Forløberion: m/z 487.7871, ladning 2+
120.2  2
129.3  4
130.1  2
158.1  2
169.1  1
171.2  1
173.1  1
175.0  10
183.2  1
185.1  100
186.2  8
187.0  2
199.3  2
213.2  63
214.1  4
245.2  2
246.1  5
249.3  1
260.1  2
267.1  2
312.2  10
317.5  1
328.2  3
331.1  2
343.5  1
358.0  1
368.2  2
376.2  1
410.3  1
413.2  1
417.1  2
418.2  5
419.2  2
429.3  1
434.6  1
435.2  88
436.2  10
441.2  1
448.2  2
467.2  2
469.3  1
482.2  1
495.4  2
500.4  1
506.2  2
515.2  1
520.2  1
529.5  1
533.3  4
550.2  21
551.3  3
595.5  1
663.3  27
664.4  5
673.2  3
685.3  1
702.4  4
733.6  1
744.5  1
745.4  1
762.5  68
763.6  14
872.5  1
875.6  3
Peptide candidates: {"VIVIDPYR": "99%"}
Mass error: -0.0 ppm
Backbone bonds with an ion: 6 of 7
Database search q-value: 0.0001
Order not fixed by the main ion series: P6-Y7
Identified fragments:
120.2  2 = ?
129.3  4 = ?
130.1  2 = ?
158.1  2 = ?
169.1  1 = ?
171.2  1 = ?
173.1  1 = ?
175.0  10 = y1+
183.2  1 = ?
185.1  100 = a2+
186.2  8 = ?
187.0  2 = ?
199.3  2 = ?
213.2  63 = b2+
214.1  4 = ?
245.2  2 = ?
246.1  5 = ?
249.3  1 = ?
260.1  2 = ?
267.1  2 = ?
312.2  10 = b3+
317.5  1 = ?
328.2  3 = ?
331.1  2 = ?
343.5  1 = ?
358.0  1 = ?
368.2  2 = ?
376.2  1 = ?
410.3  1 = ?
413.2  1 = ?
417.1  2 = y3-H2O+
418.2  5 = y3-NH3+
419.2  2 = y3-NH3+ M+1
429.3  1 = ?
434.6  1 = ?
435.2  88 = y3+
436.2  10 = y3+ M+1
441.2  1 = ?
448.2  2 = ?
467.2  2 = ?
469.3  1 = ?
482.2  1 = ?
495.4  2 = ?
500.4  1 = ?
506.2  2 = ?
515.2  1 = ?
520.2  1 = ?
529.5  1 = ?
533.3  4 = y4-NH3+
550.2  21 = y4+
551.3  3 = y4+ M+1
595.5  1 = ?
663.3  27 = y5+
664.4  5 = y5+ M+1
673.2  3 = ?
685.3  1 = ?
702.4  4 = ?
733.6  1 = ?
744.5  1 = ?
745.4  1 = ?
762.5  68 = y6+
763.6  14 = y6+ M+1
872.5  1 = ?
875.6  3 = y7+

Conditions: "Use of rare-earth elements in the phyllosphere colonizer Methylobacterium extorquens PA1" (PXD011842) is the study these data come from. Species sampled: Methylorubrum extorquens PA1. Recorded for this sample: strain: PA1; material: bacterial cells. enzyme=trypsin. The fragmentation method was HCD, and the measurements were made on Orbitrap Fusion. Expect fragment mass errors of up to 0.5 m/z.